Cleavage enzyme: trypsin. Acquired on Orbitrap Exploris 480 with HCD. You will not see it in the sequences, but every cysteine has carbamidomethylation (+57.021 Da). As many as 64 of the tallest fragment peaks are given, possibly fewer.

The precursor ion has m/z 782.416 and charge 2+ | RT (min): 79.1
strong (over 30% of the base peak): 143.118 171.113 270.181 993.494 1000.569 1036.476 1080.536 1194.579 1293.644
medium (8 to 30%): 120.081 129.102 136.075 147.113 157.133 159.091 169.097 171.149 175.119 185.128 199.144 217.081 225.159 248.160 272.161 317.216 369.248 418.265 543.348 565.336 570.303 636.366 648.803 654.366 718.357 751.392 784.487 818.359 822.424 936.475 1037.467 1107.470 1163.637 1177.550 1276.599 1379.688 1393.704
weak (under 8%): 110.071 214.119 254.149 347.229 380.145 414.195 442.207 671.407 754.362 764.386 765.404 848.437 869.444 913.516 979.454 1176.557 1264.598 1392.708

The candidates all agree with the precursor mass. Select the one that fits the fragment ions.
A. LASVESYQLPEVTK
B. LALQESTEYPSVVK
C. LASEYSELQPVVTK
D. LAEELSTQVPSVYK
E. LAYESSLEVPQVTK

C, peptide LASEYSELQPVVTK.

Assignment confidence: 0.99
Fragment assignments: y(1)-H2O+ (129.102); imm. Y (136.075); y(1)+ (147.113); a(2)+ (157.133); b(2)+ (185.128); y(2)+ (248.160); b(3)-H2O+ (254.149); b(3)+ (272.161); y(3)+ (347.229); internal-SEY (380.145); y(5)+ (543.348); y(6)+ (671.407); y(7)+ (784.487); y(9)+ (1000.569); y(10)+ (1163.637); y(12)+ (1379.688)